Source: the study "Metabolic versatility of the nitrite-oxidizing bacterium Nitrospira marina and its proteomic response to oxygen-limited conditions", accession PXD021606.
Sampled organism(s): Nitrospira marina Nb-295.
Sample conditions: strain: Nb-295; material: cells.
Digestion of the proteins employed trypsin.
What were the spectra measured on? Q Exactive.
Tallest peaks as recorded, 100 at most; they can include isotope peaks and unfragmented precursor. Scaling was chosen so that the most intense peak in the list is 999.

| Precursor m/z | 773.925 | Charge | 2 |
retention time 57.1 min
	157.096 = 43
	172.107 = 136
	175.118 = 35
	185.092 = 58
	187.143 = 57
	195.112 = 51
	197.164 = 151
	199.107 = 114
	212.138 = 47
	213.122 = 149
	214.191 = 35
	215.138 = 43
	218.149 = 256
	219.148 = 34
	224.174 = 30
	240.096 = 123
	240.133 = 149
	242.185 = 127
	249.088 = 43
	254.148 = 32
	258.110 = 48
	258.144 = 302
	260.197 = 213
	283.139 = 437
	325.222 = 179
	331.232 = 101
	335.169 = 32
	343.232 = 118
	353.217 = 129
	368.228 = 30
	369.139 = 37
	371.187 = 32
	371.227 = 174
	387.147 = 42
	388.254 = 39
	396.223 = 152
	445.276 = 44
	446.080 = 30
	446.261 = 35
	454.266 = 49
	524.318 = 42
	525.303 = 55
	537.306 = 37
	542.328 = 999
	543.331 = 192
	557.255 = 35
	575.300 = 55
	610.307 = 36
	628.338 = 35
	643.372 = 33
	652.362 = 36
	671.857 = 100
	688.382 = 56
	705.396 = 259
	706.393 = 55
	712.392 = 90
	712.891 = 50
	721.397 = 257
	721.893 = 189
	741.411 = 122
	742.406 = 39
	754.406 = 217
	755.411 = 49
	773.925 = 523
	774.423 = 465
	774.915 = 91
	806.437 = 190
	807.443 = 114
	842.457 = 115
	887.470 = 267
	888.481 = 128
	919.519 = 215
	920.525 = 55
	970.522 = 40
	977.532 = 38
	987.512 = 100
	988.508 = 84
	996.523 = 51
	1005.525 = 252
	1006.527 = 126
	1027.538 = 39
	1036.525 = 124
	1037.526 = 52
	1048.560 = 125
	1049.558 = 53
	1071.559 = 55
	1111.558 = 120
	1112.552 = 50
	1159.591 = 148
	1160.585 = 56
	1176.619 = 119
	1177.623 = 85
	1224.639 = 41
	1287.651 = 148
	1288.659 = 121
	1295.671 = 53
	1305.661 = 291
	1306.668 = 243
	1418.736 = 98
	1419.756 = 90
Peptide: KIEQELTYPGQIK (secure)
Formula: C70H115N17O22
Monoisotopic mass: 1545.8403 Da
Explained intensity: 61%
Bonds covered: 11 of 12
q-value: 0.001
Neutral mass: 1545.835 Da
Fragment annotation:
  187.143 internal-LT-28
  214.191 a2
  215.138 internal-LT
  224.174 b2-18
  240.096 internal-EQ-18
  242.185 b2
  258.110 internal-EQ
  260.197 y2
  283.139 internal-PGQ
  343.232 a3
  353.217 b3-18
  369.139 internal-EQE-18
  371.227 b3
  387.147 internal-EQE
  388.254 y3
  396.223 internal-PGQI
  445.276 y4
  525.303 y5-17
  542.328 y5
  543.331 y5 M+1
  705.396 y6
  706.393 y6 M+1
  741.411 b6
  773.925 precursor^2
  774.423 precursor^2 M+1
  806.437 y7
  807.443 y7 M+1
  842.457 b7
  919.519 y8
  920.525 y8 M+1
  977.532 a8
  987.512 b8-18
  988.508 b8-18 M+1
  1005.525 b8
  1006.527 b8 M+1
  1048.560 y9
  1049.558 y9 M+1
  1159.591 b10
  1160.585 b10 M+1
  1176.619 y10
  1177.623 y10 M+1
  1287.651 b11
  1288.659 b11 M+1
  1305.661 y11
  1306.668 y11 M+1
  1418.736 y12